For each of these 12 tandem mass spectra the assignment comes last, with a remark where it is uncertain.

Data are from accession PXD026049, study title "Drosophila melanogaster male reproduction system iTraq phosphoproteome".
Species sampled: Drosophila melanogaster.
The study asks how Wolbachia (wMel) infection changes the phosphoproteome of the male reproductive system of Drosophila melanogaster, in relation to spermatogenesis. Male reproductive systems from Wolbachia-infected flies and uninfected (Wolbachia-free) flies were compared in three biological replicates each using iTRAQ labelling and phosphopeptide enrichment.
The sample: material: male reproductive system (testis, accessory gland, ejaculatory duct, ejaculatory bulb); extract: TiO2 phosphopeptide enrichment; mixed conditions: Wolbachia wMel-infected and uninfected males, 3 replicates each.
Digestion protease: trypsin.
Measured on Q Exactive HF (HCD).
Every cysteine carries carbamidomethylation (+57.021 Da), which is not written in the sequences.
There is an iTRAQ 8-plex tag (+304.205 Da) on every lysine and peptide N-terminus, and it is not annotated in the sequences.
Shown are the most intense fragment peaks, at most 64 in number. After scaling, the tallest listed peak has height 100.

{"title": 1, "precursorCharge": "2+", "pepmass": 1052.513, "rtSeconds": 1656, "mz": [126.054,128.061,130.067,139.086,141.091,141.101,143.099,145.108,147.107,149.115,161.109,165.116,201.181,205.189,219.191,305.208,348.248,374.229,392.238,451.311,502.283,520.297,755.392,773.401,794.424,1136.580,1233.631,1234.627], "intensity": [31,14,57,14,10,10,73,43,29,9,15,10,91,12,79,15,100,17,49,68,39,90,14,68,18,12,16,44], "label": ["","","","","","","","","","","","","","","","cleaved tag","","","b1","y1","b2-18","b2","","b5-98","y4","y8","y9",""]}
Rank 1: SQPSS(ph)PPTGSPMDK
Confidence in the match: 0.70
Alternatives: SQPS(ph)SPPTGSPMDK [0.20]
The fragments leave the site open.
Protein: Signal recognition particle receptor subunit alpha homolog (SrpRalpha, Q9U5L1)
Location: 170-183
Measured neutral mass: 2103.011 Da

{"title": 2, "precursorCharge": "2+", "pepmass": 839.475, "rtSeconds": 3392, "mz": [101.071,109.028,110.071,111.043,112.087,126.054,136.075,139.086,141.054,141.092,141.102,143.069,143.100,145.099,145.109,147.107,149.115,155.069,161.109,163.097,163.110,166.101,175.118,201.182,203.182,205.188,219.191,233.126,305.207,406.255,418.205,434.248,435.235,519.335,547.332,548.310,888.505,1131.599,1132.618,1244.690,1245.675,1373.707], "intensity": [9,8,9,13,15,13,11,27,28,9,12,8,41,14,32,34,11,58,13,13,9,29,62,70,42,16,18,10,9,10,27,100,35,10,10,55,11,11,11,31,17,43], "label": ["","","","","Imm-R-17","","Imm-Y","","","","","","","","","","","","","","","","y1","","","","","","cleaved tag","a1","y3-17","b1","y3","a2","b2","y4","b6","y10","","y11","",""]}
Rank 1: ELGANVIELPYR
Confidence in the match: 0.99
Protein: Serpin 38F, isoform A (Spn38F, Q9VII7)
Location: 215-226
Measured neutral mass: 1676.935 Da
Order taken from the database: G3-V6, I7-E8, P10-Y11

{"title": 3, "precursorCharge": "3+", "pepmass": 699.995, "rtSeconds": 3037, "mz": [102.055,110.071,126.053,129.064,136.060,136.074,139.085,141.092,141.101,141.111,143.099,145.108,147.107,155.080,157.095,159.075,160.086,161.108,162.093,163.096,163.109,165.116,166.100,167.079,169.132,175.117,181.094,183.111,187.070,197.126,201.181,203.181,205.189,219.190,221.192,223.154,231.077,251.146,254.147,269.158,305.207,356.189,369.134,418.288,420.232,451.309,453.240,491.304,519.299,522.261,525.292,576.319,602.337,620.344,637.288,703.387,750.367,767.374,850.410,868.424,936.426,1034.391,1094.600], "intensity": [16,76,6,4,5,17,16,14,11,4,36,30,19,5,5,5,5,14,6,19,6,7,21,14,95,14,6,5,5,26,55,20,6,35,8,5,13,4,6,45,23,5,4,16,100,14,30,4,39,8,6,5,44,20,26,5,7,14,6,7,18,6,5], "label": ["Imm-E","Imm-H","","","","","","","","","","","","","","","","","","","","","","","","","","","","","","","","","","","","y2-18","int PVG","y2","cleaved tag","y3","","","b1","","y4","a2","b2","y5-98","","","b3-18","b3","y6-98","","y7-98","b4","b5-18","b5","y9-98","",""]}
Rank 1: DVTM(ox)TPVGEIDS(ph)PSHI
Confidence in the match: 0.99
Protein: Casein kinase II subunit beta' (CkIIbeta2, O96863)
Location: 204-219
Measured neutral mass: 2096.963 Da
Order taken from the database: P6-S12, H15-I16

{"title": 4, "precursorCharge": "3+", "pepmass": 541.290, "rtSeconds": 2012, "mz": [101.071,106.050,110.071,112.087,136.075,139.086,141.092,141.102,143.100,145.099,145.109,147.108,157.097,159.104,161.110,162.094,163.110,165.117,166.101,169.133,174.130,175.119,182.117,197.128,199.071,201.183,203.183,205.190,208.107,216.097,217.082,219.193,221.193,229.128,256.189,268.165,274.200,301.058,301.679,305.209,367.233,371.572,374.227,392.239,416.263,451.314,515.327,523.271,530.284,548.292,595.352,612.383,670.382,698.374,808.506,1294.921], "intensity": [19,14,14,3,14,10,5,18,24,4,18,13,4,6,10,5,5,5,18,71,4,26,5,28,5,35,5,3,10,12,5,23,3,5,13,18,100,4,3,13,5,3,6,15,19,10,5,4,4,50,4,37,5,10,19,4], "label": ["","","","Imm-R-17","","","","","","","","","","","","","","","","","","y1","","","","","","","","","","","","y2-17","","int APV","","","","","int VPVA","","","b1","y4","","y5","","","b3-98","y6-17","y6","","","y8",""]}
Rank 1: SSS(ph)PAPVPVAVAR
Confidence in the match: 0.80
Alternatives: SS(ph)SPAPVPVAVAR [0.15]
The fragments leave the site open.
Protein: Acinus, isoform A (Acn, Q9VJ12)
Location: 10-22
Measured neutral mass: 1620.848 Da

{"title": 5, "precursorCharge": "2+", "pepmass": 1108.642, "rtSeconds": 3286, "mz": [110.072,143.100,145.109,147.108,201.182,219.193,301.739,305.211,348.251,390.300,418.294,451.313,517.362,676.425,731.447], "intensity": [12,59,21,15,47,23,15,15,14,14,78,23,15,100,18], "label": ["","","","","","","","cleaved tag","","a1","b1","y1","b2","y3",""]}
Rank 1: IVVDEEGLPNAVPQK
Confidence in the match: 0.90
Measured neutral mass: 2215.269 Da
Order taken from the database: V3-V12, P13-Q14

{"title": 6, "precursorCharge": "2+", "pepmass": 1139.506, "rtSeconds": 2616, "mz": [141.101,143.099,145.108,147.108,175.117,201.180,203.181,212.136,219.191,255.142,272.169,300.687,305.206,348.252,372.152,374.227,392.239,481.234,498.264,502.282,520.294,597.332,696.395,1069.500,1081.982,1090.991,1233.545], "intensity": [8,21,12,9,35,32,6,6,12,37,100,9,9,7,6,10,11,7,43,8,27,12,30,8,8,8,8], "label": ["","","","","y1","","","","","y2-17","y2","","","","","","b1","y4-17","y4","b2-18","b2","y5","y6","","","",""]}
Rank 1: SQTT(ph)EDEYEDVVPEPR
Confidence in the match: 0.40
Alternatives: SQT(ph)TEDEYEDVVPEPR [0.35]; SQTTEDEY(ph)EDVVPEPR [0.05]; anything else [0.20]
The fragments leave the site open.
Measured neutral mass: 2276.997 Da

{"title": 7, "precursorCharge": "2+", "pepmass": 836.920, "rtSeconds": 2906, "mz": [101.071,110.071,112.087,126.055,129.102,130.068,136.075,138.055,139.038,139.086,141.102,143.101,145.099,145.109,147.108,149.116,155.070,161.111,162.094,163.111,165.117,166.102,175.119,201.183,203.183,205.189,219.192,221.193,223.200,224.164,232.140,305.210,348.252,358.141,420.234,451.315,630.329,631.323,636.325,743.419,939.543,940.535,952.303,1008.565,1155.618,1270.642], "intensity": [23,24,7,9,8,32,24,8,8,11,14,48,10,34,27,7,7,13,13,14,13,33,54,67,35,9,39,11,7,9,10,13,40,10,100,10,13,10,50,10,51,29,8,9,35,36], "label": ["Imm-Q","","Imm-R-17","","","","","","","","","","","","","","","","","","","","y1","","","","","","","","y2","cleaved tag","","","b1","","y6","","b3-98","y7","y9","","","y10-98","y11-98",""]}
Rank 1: DFS(ph)PVIGQNVGR
Confidence in the match: 0.99
Measured neutral mass: 1671.825 Da
Order taken from the database: F2-S3, P4-V5, G7-V10

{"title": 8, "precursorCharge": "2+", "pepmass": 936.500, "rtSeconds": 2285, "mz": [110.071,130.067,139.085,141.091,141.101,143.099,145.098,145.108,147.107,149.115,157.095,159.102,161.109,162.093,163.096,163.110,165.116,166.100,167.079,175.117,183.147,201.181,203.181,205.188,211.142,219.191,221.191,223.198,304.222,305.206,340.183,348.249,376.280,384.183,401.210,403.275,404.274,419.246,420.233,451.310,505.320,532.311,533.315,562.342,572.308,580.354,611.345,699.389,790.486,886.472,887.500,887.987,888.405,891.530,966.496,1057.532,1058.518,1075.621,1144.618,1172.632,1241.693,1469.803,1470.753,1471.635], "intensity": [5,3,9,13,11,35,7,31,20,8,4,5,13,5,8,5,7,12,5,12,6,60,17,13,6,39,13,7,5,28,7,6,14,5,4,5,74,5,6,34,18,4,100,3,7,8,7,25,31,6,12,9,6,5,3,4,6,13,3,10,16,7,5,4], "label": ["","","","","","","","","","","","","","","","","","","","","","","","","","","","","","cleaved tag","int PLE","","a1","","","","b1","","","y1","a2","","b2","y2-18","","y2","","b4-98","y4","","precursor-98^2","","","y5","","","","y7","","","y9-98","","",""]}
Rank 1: VEPS(ph)PSTPLEK
Confidence in the match: 0.98
Protein: Signal recognition particle subunit SRP72 (Srp72, Q5BHY9)
Location: 535-545
Measured neutral mass: 1870.985 Da
Order taken from the database: P3-S4, P5-S6, P8-L9

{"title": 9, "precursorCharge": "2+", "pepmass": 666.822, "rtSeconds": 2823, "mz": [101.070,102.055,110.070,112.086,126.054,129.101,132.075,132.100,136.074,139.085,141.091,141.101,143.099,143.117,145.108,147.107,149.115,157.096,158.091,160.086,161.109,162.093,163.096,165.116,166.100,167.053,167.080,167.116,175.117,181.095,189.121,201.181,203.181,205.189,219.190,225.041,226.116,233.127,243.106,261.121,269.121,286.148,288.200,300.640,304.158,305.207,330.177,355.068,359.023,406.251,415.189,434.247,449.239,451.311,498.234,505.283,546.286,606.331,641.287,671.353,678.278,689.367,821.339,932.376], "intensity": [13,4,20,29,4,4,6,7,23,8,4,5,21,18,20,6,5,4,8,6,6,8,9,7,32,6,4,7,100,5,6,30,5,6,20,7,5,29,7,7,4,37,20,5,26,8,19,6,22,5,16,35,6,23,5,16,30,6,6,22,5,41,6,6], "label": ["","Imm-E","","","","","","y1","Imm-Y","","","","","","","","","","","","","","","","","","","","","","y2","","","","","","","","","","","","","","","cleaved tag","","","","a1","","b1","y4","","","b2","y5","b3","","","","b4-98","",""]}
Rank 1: EATT(ph)PPYGI
Confidence in the match: 0.98
Protein: RNA-binding protein 4 (Rbp4, Q9VFT3)
Location: 420-428
Measured neutral mass: 1331.629 Da
Order taken from the database: P6-Y7

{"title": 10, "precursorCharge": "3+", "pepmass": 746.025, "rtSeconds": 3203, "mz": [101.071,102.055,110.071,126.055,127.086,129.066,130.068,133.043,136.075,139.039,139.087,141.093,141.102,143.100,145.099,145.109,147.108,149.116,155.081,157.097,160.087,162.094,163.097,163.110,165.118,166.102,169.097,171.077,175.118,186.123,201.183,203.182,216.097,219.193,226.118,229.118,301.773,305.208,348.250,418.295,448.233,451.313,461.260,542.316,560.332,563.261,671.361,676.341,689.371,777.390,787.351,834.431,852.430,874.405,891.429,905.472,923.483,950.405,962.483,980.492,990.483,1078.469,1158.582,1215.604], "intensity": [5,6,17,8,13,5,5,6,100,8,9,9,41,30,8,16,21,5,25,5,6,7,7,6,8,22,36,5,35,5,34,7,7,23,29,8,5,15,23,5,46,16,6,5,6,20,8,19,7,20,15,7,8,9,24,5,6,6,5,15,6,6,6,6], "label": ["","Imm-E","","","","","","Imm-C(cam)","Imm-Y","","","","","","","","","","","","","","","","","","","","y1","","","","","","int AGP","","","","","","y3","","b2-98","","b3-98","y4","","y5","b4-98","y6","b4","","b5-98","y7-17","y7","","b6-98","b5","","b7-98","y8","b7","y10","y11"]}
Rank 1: SS(ph)VEYAGPAVNTIDLCR
Confidence in the match: 0.70
Alternatives: S(ph)SVEYAGPAVNTIDLCR [0.30]
The fragments leave the site open.
Protein: Serine/arginine repetitive matrix protein 1 (Srrm1, Q6AWQ1)
Location: 622-638
Measured neutral mass: 2235.053 Da

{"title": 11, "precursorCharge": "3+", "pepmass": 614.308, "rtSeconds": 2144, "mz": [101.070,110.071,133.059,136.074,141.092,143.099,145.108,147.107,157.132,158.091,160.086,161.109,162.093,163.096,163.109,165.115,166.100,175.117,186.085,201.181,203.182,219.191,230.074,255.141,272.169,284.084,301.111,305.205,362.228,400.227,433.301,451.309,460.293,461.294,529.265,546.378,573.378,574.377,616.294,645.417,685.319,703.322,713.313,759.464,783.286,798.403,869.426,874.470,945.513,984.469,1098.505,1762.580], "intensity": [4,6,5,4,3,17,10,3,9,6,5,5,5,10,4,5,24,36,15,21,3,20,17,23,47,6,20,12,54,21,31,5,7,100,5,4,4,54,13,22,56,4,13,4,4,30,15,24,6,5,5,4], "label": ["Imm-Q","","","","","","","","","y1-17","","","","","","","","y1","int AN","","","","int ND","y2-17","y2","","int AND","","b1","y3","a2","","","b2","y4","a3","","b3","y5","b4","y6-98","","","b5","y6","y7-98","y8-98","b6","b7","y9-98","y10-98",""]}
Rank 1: GVIANDAIS(ph)SEQPR
Confidence in the match: 0.95
Protein: IP02289p (Obp56f, Q7KE32)
Location: 65-78
Measured neutral mass: 1839.902 Da
Order taken from the database: none

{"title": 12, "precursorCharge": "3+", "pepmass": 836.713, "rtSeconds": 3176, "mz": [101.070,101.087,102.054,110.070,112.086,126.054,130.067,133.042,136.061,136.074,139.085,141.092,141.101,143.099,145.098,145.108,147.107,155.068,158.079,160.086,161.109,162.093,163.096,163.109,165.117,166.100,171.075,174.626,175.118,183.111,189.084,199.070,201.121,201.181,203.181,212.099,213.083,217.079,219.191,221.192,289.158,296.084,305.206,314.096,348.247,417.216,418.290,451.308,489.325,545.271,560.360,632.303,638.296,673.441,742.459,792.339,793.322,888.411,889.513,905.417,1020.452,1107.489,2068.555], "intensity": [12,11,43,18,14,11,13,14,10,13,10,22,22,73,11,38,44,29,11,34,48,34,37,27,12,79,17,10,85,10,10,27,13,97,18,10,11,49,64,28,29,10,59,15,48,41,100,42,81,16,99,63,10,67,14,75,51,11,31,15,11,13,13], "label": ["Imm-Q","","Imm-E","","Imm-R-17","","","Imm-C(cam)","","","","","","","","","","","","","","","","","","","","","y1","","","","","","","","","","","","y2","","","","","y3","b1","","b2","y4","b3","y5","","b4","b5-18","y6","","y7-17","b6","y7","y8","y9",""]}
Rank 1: LAALSETDS(ph)ESDICSQQNR
Confidence in the match: 0.40
Alternatives: LAALSET(ph)DSESDICSQQNR [0.40]; LAALS(ph)ETDSESDICSQQNR [0.10]
The fragments leave the site open.
Measured neutral mass: 2507.117 Da